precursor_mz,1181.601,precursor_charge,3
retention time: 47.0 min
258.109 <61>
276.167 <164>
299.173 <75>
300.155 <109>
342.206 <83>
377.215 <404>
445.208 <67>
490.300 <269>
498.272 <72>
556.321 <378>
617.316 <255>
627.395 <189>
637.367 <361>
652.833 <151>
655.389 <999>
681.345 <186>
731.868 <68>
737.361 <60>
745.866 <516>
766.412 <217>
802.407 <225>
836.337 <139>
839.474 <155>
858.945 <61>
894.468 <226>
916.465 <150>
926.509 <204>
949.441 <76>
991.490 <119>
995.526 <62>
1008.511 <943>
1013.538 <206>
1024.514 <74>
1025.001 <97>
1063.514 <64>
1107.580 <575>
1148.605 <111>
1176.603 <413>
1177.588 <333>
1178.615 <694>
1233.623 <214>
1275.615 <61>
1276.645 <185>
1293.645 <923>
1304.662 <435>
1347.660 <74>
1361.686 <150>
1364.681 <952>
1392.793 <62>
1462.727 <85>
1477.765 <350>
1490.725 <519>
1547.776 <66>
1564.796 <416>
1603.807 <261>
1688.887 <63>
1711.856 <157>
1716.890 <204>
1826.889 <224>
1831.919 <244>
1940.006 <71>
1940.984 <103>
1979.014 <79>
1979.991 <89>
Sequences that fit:
1. [Carbamidomethyl]-LGATRVPSSSYGAGELLDFSLADAVNQEFLTTR [65%]
Annotation:
258.109 <61> = int(QE)
276.167 <164> = y2+
299.173 <75> = b3+
300.155 <109> = int(GEL)
342.206 <83> = unknown
377.215 <404> = y3+
445.208 <67> = unknown
490.300 <269> = y4+
498.272 <72> = b10-H2O++
556.321 <378> = b5+
617.316 <255> = b12++
627.395 <189> = a6+
637.367 <361> = y5+
652.833 <151> = b13++
655.389 <999> = b6+
681.345 <186> = b14++
731.868 <68> = unknown
737.361 <60> = unknown
745.866 <516> = b15++
766.412 <217> = y6+
802.407 <225> = b16++
836.337 <139> = unknown
839.474 <155> = b8+
858.945 <61> = b17++
894.468 <226> = y7+
916.465 <150> = b18++
926.509 <204> = b9+
949.441 <76> = unknown
991.490 <119> = y8-NH3+
995.526 <62> = b10-H2O+
1008.511 <943> = y8+
1013.538 <206> = b10+
1024.514 <74> = b20-H2O++
1025.001 <97> = b20-NH3++
1063.514 <64> = unknown
1107.580 <575> = y9+
1148.605 <111> = a11+
1176.603 <413> = b11+
1177.588 <333> = unknown
1178.615 <694> = y10+
1233.623 <214> = b12+
1275.615 <61> = unknown
1276.645 <185> = unknown
1293.645 <923> = y11+
1304.662 <435> = b13+
1347.660 <74> = y12-NH3+
1361.686 <150> = b14+
1364.681 <952> = y12+
1392.793 <62> = unknown
1462.727 <85> = a15+
1477.765 <350> = y13+
1490.725 <519> = b15+
1547.776 <66> = y14-NH3+
1564.796 <416> = y14+
1603.807 <261> = b16+
1688.887 <63> = unknown
1711.856 <157> = y15+
1716.890 <204> = b17+
1826.889 <224> = y16+
1831.919 <244> = b18+
1940.006 <71> = unknown
1940.984 <103> = unknown
1979.014 <79> = unknown
1979.991 <89> = unknown

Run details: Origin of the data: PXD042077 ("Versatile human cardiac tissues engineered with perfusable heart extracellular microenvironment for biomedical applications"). Organism of origin: Sus scrofa domesticus. Conditions of this sample: material: decellularized heart extracellular matrix hydrogel. Digestion of the proteins employed trypsin. How were the spectra acquired? On Q Exactive HF, using HCD.